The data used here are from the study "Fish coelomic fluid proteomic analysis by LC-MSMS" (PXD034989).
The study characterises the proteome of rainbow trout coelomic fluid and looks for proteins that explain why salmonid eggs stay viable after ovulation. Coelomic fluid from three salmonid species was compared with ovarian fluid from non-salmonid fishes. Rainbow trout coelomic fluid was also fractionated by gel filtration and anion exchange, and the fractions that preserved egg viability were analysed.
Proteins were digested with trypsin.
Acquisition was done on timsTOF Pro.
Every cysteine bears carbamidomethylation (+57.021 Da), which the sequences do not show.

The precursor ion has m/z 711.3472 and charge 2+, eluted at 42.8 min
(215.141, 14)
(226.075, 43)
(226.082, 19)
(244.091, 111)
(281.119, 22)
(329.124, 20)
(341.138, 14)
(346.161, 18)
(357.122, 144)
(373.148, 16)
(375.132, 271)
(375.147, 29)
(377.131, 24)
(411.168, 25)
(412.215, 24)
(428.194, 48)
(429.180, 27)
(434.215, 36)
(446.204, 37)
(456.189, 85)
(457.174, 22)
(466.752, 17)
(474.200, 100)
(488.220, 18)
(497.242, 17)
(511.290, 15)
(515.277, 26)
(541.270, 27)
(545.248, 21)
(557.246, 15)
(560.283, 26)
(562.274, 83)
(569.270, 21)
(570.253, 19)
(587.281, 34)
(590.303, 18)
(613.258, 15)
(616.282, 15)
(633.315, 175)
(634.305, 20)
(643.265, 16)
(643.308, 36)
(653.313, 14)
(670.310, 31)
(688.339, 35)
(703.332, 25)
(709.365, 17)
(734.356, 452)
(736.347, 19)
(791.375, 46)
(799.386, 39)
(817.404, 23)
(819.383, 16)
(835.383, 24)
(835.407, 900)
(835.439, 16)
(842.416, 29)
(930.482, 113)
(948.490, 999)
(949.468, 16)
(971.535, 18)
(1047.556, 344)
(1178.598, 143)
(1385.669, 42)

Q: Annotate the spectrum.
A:
- 434.215: y3 +CVR
- 562.274: y4 +Q
- 633.315: y5 +A
- 734.356: y6 +T
- 835.407: y7 +T
- 948.490: y8 +L
- 1047.556: y9 +V
- 1178.598: y10 +M
- 244.091: b2 +EN
- 375.132: b3 +M
- 474.200: b4 +V
- 587.281: b5 +L
- 688.339: b6 +T
- 545.248: y4-NH3
- 616.282: y5-NH3
- 817.404: y7-H2O
- 930.482: y8-H2O
- 515.277: y9-H2O(2+)
- 226.082: b2-H2O
- 357.122: b3-H2O
- 456.189: b4-H2O
- 457.174: b4-NH3
- 569.270: b5-H2O
- 570.253: b5-NH3
- 446.204: a4

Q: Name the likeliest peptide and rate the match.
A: ENMVLTTAQCVR
Confidence: near certain, 99%

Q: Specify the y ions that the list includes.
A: y3, y4, y5, y6, y7, y8, y9 and y10.

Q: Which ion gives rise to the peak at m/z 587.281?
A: Identity of m/z 587.281: b5 - the first 5 residues (ENMVL), charge 1+.

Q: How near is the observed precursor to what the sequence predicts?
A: Since the calculated m/z is 711.3474, the error works out to -0.3 ppm.

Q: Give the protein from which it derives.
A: Venom prothrombin activator porpharin-D-like (LOC113046773, A0A6P6JV63, Carassius auratus), residues 228 to 239; it is shared, with other genes numbering 9.